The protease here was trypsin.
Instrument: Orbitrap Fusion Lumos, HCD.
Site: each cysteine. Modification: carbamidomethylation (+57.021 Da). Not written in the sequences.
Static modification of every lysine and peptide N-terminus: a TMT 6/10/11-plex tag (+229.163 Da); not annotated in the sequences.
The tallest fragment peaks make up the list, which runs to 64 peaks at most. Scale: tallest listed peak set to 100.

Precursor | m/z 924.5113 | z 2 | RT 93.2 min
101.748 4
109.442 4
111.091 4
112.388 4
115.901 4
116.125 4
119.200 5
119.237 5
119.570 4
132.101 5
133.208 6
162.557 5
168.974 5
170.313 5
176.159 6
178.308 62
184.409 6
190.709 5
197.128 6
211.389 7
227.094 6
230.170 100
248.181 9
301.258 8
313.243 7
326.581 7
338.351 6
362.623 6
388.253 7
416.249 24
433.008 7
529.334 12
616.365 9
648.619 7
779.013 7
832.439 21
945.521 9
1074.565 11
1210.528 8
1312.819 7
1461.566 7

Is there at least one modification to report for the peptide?
No modifications to list.

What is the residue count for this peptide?
It has 12 residues.

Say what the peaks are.
mz,ion
230.17,intact tag
388.25,a1
416.25,b1
529.33,b2
616.37,b3
832.44,b5
945.52,b6
1074.57,b7

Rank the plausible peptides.
WLSSEIEETKPA
Chance of being right: 99%